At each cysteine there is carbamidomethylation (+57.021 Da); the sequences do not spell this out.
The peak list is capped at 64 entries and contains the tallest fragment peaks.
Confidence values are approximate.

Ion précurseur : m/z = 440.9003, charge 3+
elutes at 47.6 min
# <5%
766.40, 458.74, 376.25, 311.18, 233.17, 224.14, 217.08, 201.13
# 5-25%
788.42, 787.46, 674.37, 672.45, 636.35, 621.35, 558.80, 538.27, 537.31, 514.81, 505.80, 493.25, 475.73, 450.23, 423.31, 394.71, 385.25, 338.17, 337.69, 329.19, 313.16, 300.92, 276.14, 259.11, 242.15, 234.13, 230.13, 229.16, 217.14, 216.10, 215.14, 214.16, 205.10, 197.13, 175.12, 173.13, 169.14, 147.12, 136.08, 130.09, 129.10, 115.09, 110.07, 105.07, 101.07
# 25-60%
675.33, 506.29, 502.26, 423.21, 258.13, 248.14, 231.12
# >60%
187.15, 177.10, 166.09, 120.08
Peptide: GFISQLHDTFR
How sure: secure
Chemical formula: C60H89N17O17
Calculated mass: 1319.6622 Da
Intensity explained: 37%
Bonds covered: 7 of 10
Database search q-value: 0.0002
Protein match: ATP-dependent helicase/deoxyribonuclease subunit B (addB, A0A2X0QQK9)
Location: 117-127
Neutral mass: 1319.679 Da
Residues the ladder does not order: G1-F2, D8-F10
Fragment ions: 120.08 immonium F, 177.10 a2+, 502.26 y8++, 675.33 y5+, 558.80 y9++, 788.42 y6+, 110.07 immonium H, 101.07 immonium Q, 205.10 b2+, 538.27 y4+, 338.17 y5++, 450.23 y7-NH3++, 175.12 y1+, 394.71 y6++, 329.19 internal-ISQ, 493.25 y8-H2O++, 311.18 internal-ISQ-H2O, 766.40 b7-NH3+, 458.74 y7++

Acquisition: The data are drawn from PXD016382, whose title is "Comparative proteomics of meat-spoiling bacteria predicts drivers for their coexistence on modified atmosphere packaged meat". Peptides were generated by digestion with trypsin. MS2 spectra: HCD, acquired on Q Exactive HF-X.